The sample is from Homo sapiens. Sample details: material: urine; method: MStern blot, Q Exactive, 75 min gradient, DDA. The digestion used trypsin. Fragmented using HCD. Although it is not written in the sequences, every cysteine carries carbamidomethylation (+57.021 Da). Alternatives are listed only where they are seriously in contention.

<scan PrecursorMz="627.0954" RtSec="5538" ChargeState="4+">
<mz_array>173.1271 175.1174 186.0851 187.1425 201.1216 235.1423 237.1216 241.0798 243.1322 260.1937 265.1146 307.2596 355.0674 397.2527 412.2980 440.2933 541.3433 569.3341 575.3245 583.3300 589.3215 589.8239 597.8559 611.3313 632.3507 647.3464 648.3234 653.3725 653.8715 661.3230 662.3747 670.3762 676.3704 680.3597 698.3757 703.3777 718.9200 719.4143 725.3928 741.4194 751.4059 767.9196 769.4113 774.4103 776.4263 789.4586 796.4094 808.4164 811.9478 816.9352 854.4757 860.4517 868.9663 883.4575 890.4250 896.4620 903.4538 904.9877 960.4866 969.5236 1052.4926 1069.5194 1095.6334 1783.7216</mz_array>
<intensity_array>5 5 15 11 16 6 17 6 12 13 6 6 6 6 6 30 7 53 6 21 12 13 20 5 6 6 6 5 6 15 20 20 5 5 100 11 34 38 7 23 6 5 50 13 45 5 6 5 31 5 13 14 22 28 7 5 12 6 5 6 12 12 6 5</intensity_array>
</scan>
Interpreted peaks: internal AN at 186.0851 | internal LE at 243.1322 | y2 at 260.1937 | y3 at 397.2527 | a4 at 412.2980 | b4 at 440.2933 | a5 at 541.3433 | b5 at 569.3341 | y4 at 583.3300 | y9^2 at 597.8559 | y10-H2O^2 at 653.3725 | y10-NH3^2 at 653.8715 | y10^2 at 662.3747 | b6-H2O at 680.3597 | b6 at 698.3757 | y11^2 at 718.9200 | a7 at 741.4194 | b7-H2O at 751.4059 | y12-NH3^2 at 767.9196 | b7 at 769.4113 | y12^2 at 776.4263 | y13^2 at 811.9478 | y14-NH3^2 at 860.4517 | y14^2 at 868.9663 | b8 at 883.4575 | y16-NH3^2 at 960.4866 | b10-NH3 at 1052.4926 | b10 at 1069.5194 | y8 at 1095.6334
Best hit: VRALEEANADLEVKIRDWHLK
Certainty: near certain
Precursor mass error: +1.0 ppm
Explained intensity: 66%
Protein: Keratin, type I cytoskeletal 13 (KRT13, P13646)
Protein's organism: Homo sapiens
Measured neutral mass: 2504.352 Da